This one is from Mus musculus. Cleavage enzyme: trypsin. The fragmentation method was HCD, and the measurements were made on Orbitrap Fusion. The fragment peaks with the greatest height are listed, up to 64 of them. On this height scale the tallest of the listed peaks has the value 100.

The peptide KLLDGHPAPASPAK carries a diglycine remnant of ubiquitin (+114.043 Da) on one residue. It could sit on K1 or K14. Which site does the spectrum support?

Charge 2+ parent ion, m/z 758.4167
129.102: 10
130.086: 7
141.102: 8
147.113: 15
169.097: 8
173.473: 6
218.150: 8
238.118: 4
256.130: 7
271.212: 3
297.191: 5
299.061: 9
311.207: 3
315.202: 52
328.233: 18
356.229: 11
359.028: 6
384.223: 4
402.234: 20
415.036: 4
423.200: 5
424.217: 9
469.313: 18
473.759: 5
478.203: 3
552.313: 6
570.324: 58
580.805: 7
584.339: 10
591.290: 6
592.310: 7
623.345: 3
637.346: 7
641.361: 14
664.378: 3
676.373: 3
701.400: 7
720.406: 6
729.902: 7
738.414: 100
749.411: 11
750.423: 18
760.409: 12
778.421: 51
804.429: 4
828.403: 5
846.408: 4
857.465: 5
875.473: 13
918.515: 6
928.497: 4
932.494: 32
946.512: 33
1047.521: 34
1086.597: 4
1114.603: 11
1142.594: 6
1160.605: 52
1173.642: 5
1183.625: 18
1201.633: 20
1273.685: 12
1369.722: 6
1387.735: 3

Modification at K1 explains y3 at 315.202, y6 at 570.324 and y8 at 738.414; modification at K14 does not. The modification is on K1: K[GG]LLDGHPAPASPAK.

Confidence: near certain, 99%
Annotated peaks: {"129.102": "y1-18", "130.086": "y1-17", "141.102": "internal PA-28", "147.113": "y1", "169.097": "internal PA", "218.150": "y2", "238.118": "internal PAS-18", "256.130": "internal PAS", "297.191": "y3-18", "315.202": "y3", "328.233": "a2", "356.229": "b2", "384.223": "y4-18", "402.234": "y4", "423.200": "internal LDGH", "424.217": "internal PAPAS", "469.313": "b3", "473.759": "b8^2", "552.313": "y6-18", "570.324": "y6", "580.805": "y12^2", "584.339": "b4", "592.310": "b11-18^2", "623.345": "b5-18", "637.346": "y13^2", "641.361": "b5", "720.406": "y8-18", "738.414": "y8", "749.411": "precursor-18^2", "750.423": "a6", "760.409": "b6-18", "778.421": "b6", "857.465": "b7-18", "875.473": "b7", "918.515": "a8", "928.497": "b8-18", "932.494": "y10", "946.512": "b8", "1047.521": "y11", "1086.597": "a10", "1114.603": "b10", "1142.594": "y12-18", "1160.605": "y12", "1173.642": "a11", "1183.625": "b11-18", "1201.633": "b11", "1273.685": "y13", "1369.722": "b13"}